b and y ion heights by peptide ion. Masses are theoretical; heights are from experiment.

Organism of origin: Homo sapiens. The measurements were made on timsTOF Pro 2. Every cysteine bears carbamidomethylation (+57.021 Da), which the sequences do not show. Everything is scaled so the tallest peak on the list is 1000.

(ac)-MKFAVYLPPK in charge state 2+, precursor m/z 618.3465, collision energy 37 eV
244.166 ... 846 = y2
302.153 ... 461 = b2
341.218 ... 923 = y3
454.302 ... 423 = y4
619.327 ... 1000 = b5
782.391 ... 471 = b6
895.475 ... 500 = b7
1089.580 ... 385 = b9

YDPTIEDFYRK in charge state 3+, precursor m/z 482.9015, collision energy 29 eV
279.098 ... 1000 = b2
466.277 ... 610 = y3
613.346 ... 720 = y4
728.373 ... 500 = y5
857.415 ... 440 = y6
970.499 ... 820 = y7
1071.547 ... 340 = y8

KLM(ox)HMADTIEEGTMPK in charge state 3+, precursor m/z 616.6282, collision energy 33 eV
244.166 ... 278 = y2
329.164 ... 624 = b5++
364.683 ... 438 = b6++
389.222 ... 294 = b3
396.184 ... 392 = y7++
422.196 ... 454 = b7++
452.726 ... 531 = y8++
472.720 ... 490 = b8++
476.254 ... 46 = y4
526.281 ... 402 = b4
529.262 ... 598 = b9++
533.275 ... 345 = y5
593.783 ... 423 = b10++
657.321 ... 443 = b5
662.318 ... 809 = y6
728.358 ... 320 = b6
791.360 ... 1000 = y7
802.859 ... 263 = b14++
803.849 ... 402 = y14++
843.385 ... 294 = b7
904.444 ... 438 = y8
944.433 ... 448 = b8
1005.492 ... 144 = y9
1057.517 ... 474 = b9
1120.519 ... 247 = y10
1186.559 ... 299 = b10
1191.556 ... 253 = y11

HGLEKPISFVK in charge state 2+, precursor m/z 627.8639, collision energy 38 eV
308.172 ... 1000 = b3
437.214 ... 718 = b4
480.282 ... 692 = y4
565.309 ... 346 = b5
690.419 ... 808 = y6
775.446 ... 910 = b7
818.513 ... 256 = y7
862.478 ... 539 = b8
947.556 ... 859 = y8
1009.547 ... 808 = b9
1060.640 ... 577 = y9
1108.615 ... 795 = b10
1117.662 ... 346 = y10

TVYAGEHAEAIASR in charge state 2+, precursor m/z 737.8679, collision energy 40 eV
364.187 ... 1000 = b3
446.272 ... 576 = y4
492.245 ... 322 = b5
517.309 ... 517 = y5
621.288 ... 542 = b6
646.352 ... 805 = y6
717.389 ... 627 = y7
758.347 ... 754 = b7
829.384 ... 500 = b8
854.448 ... 890 = y8
958.427 ... 271 = b9
983.490 ... 280 = y9
1029.464 ... 381 = b10
1040.512 ... 720 = y10
1111.549 ... 347 = y11
1142.548 ... 313 = b11
1213.585 ... 568 = b12
1274.612 ... 458 = y12

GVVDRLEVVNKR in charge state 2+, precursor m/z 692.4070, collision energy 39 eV
516.325 ... 104 = y4
615.394 ... 531 = y5
744.436 ... 510 = y6
769.420 ... 1000 = b7
857.520 ... 917 = y7
1081.600 ... 438 = b10
1209.695 ... 312 = b11

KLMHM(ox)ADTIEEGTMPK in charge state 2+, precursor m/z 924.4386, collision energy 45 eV
244.166 ... 762 = y2
476.254 ... 812 = y4
657.321 ... 822 = b5
662.318 ... 337 = y6
728.358 ... 376 = b6
843.385 ... 634 = b7
904.444 ... 891 = y8
944.433 ... 495 = b8
1005.492 ... 89 = y9
1120.519 ... 456 = y10
1186.559 ... 475 = b10
1191.556 ... 1000 = y11
1315.602 ... 99 = b11
1473.671 ... 465 = b13
1604.712 ... 327 = b14
1606.691 ... 198 = y14

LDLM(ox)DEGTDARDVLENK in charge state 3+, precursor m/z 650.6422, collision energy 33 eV
229.118 ... 299 = b2
261.156 ... 391 = y2
342.202 ... 217 = b3
390.198 ... 220 = y3
472.762 ... 184 = y8++
489.238 ... 362 = b4
503.282 ... 138 = y4
530.275 ... 250 = y9++
580.799 ... 365 = y10++
602.351 ... 164 = y5
604.265 ... 217 = b5
609.310 ... 619 = y11++
617.274 ... 217 = b11++
673.831 ... 237 = y12++
674.788 ... 174 = b12++
717.378 ... 372 = y6
724.322 ... 253 = b13++
731.344 ... 806 = y13++
733.307 ... 194 = b6
790.329 ... 171 = b7
804.862 ... 1000 = y14++
845.385 ... 214 = b15++
861.404 ... 506 = y15++
873.479 ... 145 = y7
918.918 ... 852 = y16++
944.516 ... 105 = y8
1006.403 ... 457 = b9
1059.543 ... 191 = y9
1447.637 ... 148 = b13
1461.682 ... 115 = y13

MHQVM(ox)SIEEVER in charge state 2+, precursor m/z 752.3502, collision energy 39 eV
269.107 ... 686 = b2
397.165 ... 676 = b3
403.230 ... 600 = y3
496.234 ... 486 = b4
643.269 ... 1000 = b5
661.315 ... 400 = y5
774.399 ... 505 = y6
861.431 ... 533 = y7
972.428 ... 667 = b8
1008.467 ... 638 = y8
1101.470 ... 552 = b9
1107.535 ... 229 = y9
1200.539 ... 552 = b10
1235.594 ... 495 = y10
1329.581 ... 86 = b11

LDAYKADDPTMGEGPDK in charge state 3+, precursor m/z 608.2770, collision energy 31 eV
229.118 ... 301 = b2
359.193 ... 462 = y3
416.214 ... 479 = y4
446.706 ... 726 = b8++
463.219 ... 102 = b4
466.213 ... 473 = y9++
495.232 ... 962 = b9++
545.257 ... 339 = y5
545.756 ... 726 = b10++
591.314 ... 328 = b5
602.278 ... 1000 = y6
680.806 ... 365 = y13++
733.319 ... 355 = y7
762.338 ... 457 = y14++
777.378 ... 495 = b7
781.346 ... 538 = b15++
797.856 ... 581 = y15++
834.366 ... 715 = y8
855.370 ... 371 = y16++
892.405 ... 468 = b8
931.419 ... 365 = y9
989.457 ... 317 = b9
1046.446 ... 290 = y10
1090.505 ... 575 = b10
1161.473 ... 317 = y11
1232.510 ... 253 = y12
1360.605 ... 199 = y13

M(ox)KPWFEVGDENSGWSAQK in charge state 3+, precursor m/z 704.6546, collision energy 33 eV
276.138 ... 413 = b2
346.208 ... 150 = y3
382.190 ... 527 = y7++
433.241 ... 455 = y4
439.212 ... 389 = y8++
561.247 ... 413 = y10++
589.757 ... 437 = y11++
618.274 ... 413 = b10++
619.320 ... 299 = y5
675.295 ... 545 = b11++
676.341 ... 1000 = y6
706.338 ... 353 = b5
763.373 ... 521 = y7
777.347 ... 389 = y14++
835.381 ... 569 = b6
840.362 ... 305 = b14++
870.387 ... 557 = y15++
877.416 ... 311 = y8
918.913 ... 659 = y16++
934.449 ... 174 = b7
983.425 ... 389 = b17++
991.471 ... 144 = b8
1006.459 ... 796 = y9
1106.498 ... 587 = b9
1121.486 ... 473 = y10
1178.507 ... 174 = y11
1235.540 ... 473 = b10
1277.576 ... 144 = y12
1493.637 ... 329 = b13

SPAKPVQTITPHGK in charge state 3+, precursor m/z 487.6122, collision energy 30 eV
341.193 ... 842 = y3
438.246 ... 1000 = y4
539.294 ... 495 = y5
539.306 ... 684 = y10++
580.345 ... 863 = b6
652.378 ... 558 = y6
708.404 ... 653 = b7
753.425 ... 631 = y7
881.484 ... 748 = y8

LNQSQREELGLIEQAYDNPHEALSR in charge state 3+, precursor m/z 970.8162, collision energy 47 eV
356.690 ... 838 = y6++
405.217 ... 500 = y7++
443.225 ... 370 = b4
446.272 ... 135 = y4
462.238 ... 318 = y8++
519.752 ... 453 = y9++
575.315 ... 484 = y5
578.291 ... 1000 = b10++
601.283 ... 271 = y10++
634.833 ... 354 = b11++
636.802 ... 557 = y11++
691.375 ... 375 = b12++
700.831 ... 432 = y12++
712.374 ... 276 = y6
727.385 ... 240 = b6
755.897 ... 552 = b13++
809.426 ... 406 = y7
819.926 ... 323 = b14++
821.895 ... 255 = y14++
855.444 ... 500 = b15++
856.427 ... 438 = b7
878.437 ... 422 = y15++
906.947 ... 109 = y16++
923.469 ... 281 = y8
963.489 ... 365 = y17++
985.470 ... 312 = b8
994.490 ... 47 = b17++
1038.496 ... 500 = y9
1051.511 ... 370 = b18++
1092.532 ... 146 = y19++
1098.554 ... 281 = b9
1155.575 ... 214 = b10
1201.560 ... 167 = y10
1268.607 ... 240 = b22++
1268.659 ... 214 = b11
1272.597 ... 443 = y11
1325.149 ... 328 = b23++
1381.743 ... 276 = b12
1400.655 ... 109 = y12
1510.786 ... 115 = b13
1529.698 ... 224 = y13